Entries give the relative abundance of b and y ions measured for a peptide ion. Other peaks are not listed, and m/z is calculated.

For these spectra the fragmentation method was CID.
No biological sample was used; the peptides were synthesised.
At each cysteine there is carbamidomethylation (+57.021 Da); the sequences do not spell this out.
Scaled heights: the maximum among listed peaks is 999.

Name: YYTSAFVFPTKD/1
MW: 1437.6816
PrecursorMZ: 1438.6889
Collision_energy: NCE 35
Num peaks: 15
428.182 30 b3
460.240 280 y4
586.251 40 b5
607.309 999 y5
706.377 290 y6
733.319 130 b6
832.388 100 b7
853.445 350 y7
924.483 80 y8
979.456 320 b8
1011.515 170 y9
1112.562 220 y10
1177.556 90 b10
1275.626 110 y11
1305.651 60 b11

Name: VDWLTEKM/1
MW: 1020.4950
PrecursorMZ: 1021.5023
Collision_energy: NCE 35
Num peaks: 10
401.182 120 b3
407.196 40 y3
508.244 150 y4
514.266 80 b4
615.314 90 b5
621.328 60 y5
744.356 290 b6
807.407 999 y6
872.451 170 b7
922.434 20 y7

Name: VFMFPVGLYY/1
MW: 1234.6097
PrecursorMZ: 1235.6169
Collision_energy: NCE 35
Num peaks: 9
525.253 30 b4
622.306 50 b5
711.371 999 y6
721.374 160 b6
778.396 90 b7
858.440 509 y7
891.480 689 b8
989.480 80 y8
1054.543 829 b9

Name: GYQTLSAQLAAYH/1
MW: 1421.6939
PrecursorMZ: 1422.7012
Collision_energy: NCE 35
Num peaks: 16
461.214 250 y4
574.298 749 y5
650.314 50 b6
702.357 100 y6
721.352 100 b7
773.394 599 y7
849.410 300 b8
860.426 999 y8
962.494 500 b9
973.510 250 y9
1033.531 599 b10
1074.558 150 y10
1104.568 849 b11
1202.616 100 y11
1267.632 599 b12
1365.680 200 y12

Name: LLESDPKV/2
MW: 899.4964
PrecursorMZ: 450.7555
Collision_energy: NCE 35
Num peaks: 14
227.175 360 b2
246.181 10 y2
337.671 50 y6^2
343.234 839 y3
356.218 90 b3
392.216 260 b7^2
394.213 30 y7^2
443.250 30 b4
458.261 20 y4
545.293 170 y5
558.277 579 b5
674.336 999 y6
783.425 60 b7
787.420 50 y7

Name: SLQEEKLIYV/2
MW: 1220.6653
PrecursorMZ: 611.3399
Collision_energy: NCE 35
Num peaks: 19
201.123 10 b2
281.150 539 y2
329.182 20 b3
394.234 40 y3
458.225 30 b4
471.269 50 b8^2
507.318 10 y4
511.282 210 y8^2
552.800 529 b9^2
567.824 30 y9^2
587.267 110 b5
635.413 20 y5
715.362 30 b6
764.455 30 y6
828.446 90 b7
893.498 60 y7
941.530 999 b8
1021.556 20 y8
1104.594 90 b9